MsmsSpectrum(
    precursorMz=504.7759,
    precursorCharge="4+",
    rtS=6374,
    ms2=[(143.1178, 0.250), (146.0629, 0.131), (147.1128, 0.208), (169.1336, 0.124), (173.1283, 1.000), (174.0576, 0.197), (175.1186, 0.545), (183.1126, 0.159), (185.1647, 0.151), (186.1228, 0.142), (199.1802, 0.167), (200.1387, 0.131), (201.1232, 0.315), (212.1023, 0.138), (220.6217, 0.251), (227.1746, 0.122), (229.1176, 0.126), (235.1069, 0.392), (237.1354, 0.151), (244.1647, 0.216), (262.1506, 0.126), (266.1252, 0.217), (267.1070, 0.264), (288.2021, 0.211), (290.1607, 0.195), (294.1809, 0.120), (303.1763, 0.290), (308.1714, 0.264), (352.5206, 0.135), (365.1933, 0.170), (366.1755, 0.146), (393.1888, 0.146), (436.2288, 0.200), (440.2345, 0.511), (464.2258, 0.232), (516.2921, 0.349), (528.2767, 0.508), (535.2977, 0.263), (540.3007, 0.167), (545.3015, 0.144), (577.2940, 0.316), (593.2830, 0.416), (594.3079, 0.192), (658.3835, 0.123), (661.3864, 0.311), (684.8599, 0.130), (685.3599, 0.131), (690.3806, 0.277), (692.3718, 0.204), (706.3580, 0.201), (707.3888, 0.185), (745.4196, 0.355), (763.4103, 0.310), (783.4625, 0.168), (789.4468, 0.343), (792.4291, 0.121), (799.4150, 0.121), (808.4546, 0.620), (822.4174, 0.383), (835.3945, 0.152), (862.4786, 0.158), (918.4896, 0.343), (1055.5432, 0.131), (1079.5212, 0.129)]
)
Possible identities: {"AVHQVLDVVHEVLHHQR": 0.99}
Molecular formula: C89H142N30O24 | Theoretical neutral mass: 2015.0813 Da | Bond coverage: 14 of 16 | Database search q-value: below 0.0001 | Precursor neutral mass: 2015.074 Da | Order not shown by the fragments: A1-H3
Assignments:
  175.1186 y1
  440.2345 y3
  528.2767 y8++
  918.4896 y7
  789.4468 y6
  577.2940 y4
  763.4103 b7
  303.1763 y2
  690.3806 y5
  308.1714 b3
  535.2977 b5
  220.6217 y3++
  143.1178 a2
  436.2288 b4
  290.1607 b3-H2O
  365.1933 int(VHQ)
  862.4786 b8
  366.1755 int(VHE)
  352.5206 y8+++
  1055.5432 y8
  685.3599 y11++ iso1
  684.8599 y11++

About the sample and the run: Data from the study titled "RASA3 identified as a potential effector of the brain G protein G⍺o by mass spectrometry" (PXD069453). Source organism: Mus musculus. Protease: trypsin. Instrument used: Q Exactive Plus.